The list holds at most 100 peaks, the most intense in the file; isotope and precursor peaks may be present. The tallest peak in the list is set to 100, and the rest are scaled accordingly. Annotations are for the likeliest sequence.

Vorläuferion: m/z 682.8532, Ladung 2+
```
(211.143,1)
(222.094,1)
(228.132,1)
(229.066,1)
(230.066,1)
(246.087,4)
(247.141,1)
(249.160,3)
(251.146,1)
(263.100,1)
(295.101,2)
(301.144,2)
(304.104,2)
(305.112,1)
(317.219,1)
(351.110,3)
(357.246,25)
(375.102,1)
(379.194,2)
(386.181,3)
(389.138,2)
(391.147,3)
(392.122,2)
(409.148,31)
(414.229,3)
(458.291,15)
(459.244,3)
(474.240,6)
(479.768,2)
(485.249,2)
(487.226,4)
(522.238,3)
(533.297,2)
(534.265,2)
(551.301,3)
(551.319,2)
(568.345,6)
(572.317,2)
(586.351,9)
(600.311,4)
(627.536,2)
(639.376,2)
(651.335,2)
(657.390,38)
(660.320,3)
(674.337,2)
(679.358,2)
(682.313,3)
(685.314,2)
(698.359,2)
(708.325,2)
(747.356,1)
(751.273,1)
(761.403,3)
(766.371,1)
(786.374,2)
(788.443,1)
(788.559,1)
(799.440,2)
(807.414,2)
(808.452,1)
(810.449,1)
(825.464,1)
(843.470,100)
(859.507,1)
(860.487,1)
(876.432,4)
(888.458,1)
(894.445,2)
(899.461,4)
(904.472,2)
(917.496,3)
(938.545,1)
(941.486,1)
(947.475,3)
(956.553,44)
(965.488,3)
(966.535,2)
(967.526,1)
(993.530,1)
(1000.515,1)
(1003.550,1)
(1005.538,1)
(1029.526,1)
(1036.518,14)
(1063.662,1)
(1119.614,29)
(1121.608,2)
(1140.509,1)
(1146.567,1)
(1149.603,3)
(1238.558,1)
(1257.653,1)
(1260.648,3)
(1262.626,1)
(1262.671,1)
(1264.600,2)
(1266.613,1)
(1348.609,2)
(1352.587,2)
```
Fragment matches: 843.47: y7 | 956.55: y8 | 657.39: y6 | 409.15: b3 | 1119.61: y9 | 357.25: y3 | 458.29: y4 | 586.35: y5 | 568.35: y5-H2O | 487.23: internal WAQT | 246.09: b2 | 522.24: b4 | 386.18: internal WAQ | 551.30: y9-H2O²⁺ | 391.15: b3-H2O | 708.33: b5 | 674.34: precursor-NH3²⁺ | 639.38: y6-H2O | 534.27: internal YIWA | 392.12: b3-NH3 | 825.46: y7-H2O | 938.55: y8-H2O | 229.07: b2-NH3 | 211.14: internal PI
Matches: {"NMYIWAQTPIK": "almost certain"}
Elemental formula: C64H97N15O16S
Monoisotopic mass: 1363.6958 Da
Precursor mass error: -2.9 ppm
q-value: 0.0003
Observed mass: 1363.692 Da
Residues whose order the peaks leave open: N1-M2, P9-K11

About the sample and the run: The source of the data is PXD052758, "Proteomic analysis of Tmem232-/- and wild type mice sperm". Sample origin: Mus musculus. Proteins were digested with trypsin. Run on timsTOF Pro. The software merged each recognised isotope cluster into one peak at charge 1.